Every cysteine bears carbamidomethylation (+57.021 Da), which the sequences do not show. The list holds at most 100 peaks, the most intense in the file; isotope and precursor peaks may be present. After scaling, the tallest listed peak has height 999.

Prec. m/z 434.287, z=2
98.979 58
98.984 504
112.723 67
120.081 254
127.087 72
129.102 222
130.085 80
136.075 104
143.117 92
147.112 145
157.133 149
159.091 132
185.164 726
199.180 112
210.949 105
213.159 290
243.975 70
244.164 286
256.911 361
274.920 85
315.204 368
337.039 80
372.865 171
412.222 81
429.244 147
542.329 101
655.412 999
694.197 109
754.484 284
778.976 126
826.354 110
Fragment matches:
  129.10 y1-H2O
  130.09 y1-NH3
  147.11 y1
  185.16 a2
  213.16 b2
  315.20 y3
  412.22 y4-NH3
  429.24 y4
  542.33 y5
  655.41 y6
  754.48 y7
Best candidate: IVLLNPAK
Estimated probability: 0.99
Modified residues: none | Chemical formula: C41H74N10O10 | Theoretical neutral mass: 866.5589 Da | Intensity explained: 53% | Neutral mass: 866.559 Da | Residues the ladder does not order: P6-A7

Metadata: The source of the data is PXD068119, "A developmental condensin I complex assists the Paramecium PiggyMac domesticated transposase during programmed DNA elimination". Taxonomy: Paramecium tetraurelia. The proteins underwent trypsin digestion. Acquired on timsTOF Pro 2.